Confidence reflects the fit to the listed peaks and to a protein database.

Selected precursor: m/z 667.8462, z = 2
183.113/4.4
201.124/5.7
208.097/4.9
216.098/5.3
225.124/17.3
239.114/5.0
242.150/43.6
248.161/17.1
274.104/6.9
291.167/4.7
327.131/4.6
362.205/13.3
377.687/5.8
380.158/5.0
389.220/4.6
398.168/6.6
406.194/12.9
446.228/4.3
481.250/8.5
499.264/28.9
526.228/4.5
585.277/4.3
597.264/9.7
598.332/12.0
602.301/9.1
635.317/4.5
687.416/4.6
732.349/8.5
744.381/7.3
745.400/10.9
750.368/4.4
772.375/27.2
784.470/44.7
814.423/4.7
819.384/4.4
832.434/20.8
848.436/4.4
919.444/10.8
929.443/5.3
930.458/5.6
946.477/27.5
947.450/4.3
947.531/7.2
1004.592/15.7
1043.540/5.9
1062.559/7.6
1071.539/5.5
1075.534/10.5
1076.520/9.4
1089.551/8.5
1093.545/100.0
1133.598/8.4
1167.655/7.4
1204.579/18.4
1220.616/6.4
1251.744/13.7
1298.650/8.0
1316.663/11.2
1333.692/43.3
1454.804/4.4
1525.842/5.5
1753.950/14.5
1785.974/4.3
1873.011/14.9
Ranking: {"LQFNSFVHSQK": 0.99}
PTMs: none
Elemental formula: C61H91N17O17
Backbone bonds with an ion: 7 of 10
Source protein: Nucleoporin NUP82 (NUP82, P40368)
Protein positions: 639-649
Precursor neutral mass: 1333.678 Da
Peptide ends: one end was not made by the enzyme
Residues the ladder does not order: L1-Q2, S9-K11
Fragment ions:
m/z 1093.545: y9
m/z 242.150: b2
m/z 499.264: y4
m/z 946.477: y8
m/z 832.434: y7
m/z 1204.579: y10-NH3
m/z 225.124: b2-NH3
m/z 362.205: y3
m/z 598.332: y5
m/z 745.400: y6
m/z 1075.534: y9-H2O
m/z 1076.520: y9-NH3
m/z 602.301: y10-H2O++
m/z 481.250: y4-H2O
m/z 929.443: y8-NH3
m/z 216.098: int. SQ
m/z 814.423: y7-H2O
m/z 389.220: b3

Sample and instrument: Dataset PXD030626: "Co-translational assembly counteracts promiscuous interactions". Sample source (organism): Saccharomyces cerevisiae. Sample details: material: affinity pull-down eluate. Protease used: trypsin. Measured on Orbitrap Fusion Lumos. Fragment peaks have been charge-reduced to 1+ wherever their charge could be determined.